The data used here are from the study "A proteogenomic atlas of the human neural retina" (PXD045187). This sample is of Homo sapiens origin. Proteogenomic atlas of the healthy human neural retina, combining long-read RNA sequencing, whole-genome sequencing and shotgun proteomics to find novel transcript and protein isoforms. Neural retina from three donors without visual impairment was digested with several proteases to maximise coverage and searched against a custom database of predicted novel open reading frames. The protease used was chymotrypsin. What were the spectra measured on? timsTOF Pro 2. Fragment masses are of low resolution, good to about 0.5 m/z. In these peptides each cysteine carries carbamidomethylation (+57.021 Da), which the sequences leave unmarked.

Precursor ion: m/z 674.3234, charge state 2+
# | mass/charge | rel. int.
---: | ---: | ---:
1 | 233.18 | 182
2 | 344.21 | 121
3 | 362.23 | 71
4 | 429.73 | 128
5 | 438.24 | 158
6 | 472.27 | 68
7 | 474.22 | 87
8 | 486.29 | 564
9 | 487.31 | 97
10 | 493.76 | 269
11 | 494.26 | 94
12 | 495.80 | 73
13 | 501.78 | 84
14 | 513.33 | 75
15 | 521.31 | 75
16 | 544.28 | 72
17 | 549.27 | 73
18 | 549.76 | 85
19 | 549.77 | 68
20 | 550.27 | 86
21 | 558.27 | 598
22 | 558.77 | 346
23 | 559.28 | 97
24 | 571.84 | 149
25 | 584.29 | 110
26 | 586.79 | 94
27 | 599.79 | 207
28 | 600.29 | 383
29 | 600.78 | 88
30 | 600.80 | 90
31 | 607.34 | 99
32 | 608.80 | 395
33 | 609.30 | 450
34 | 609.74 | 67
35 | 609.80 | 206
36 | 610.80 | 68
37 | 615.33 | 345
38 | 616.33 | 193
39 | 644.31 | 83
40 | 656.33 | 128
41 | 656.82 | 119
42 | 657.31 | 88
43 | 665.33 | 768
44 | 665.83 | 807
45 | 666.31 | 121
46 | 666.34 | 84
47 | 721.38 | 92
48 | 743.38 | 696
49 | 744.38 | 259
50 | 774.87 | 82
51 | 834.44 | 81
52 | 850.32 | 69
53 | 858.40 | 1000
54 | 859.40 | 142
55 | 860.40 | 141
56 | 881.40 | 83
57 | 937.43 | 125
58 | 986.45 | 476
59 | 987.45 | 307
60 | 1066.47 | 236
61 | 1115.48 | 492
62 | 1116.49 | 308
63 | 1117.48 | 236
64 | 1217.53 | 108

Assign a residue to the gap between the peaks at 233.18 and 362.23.
Measured gap 129.05 versus residue mass 129.04: a match to glutamate (E).

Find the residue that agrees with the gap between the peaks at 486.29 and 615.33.
Gap: 129.04 | Match: glutamate (E) | Residue mass: 129.04

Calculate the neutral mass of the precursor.
That works out to 1346.632 Da: (m/z − 1.00728) × 2.

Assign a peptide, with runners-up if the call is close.
RSLEEQDQETL, 0.99

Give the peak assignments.
b7	858.40
precursor-H2O++	665.33
b6	743.38
b9++	558.27
b4	486.29
b9	1115.48
b8	986.45
b10++	608.80
b5	615.33
b9 isotope	1116.49
b8 isotope	987.45
b8++	493.76
b6 isotope	744.38
y2	233.18
b7 isotope	859.40
b7++	429.73
y3-H2O	344.21
b4 isotope	487.31
b9-H2O++	549.27
y3	362.23
y4-H2O	472.27

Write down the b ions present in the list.
b4, b5, b6, b7, b8, b9 and b10.

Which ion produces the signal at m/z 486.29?
m/z 486.29 = b4; the first 4 residues (RSLE), charge 1+.